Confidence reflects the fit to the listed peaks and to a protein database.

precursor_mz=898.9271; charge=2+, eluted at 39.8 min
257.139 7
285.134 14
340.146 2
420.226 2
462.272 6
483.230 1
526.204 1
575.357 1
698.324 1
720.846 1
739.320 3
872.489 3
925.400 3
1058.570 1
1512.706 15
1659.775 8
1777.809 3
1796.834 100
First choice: HFPTGEVMSIYDAAMK
Reliability: 90%
Chemical formula: C80H121N19O24S2 | Precursor neutral mass: 1795.840 Da
Peak assignments:
257.139 7 a2
285.134 14 b2
340.146 2 ?
420.226 2 y4
462.272 6 ?
483.230 1 b4
526.204 1 ?
575.357 1 ?
698.324 1 y6
720.846 1 ?
739.320 3 ?
872.489 3 ?
925.400 3 ?
1058.570 1 ?
1512.706 15 y14
1659.775 8 y15
1777.809 3 ?
1796.834 100 p
Looks chimeric with: AHMADNVWPAEIPAFK (2+), giving b3 340.146, y4 462.272, b5 526.204, y5 575.357, b7 739.320, y8 872.489, b8 925.400, y9 1058.570

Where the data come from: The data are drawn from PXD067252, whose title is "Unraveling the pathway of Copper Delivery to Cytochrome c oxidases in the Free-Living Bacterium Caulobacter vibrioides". The sample was prepared from Caulobacter vibrioides NA1000. Sample conditions: strain: NA1000; material: whole cells. Digested with trypsin. Acquisition instrument: timsTOF Pro.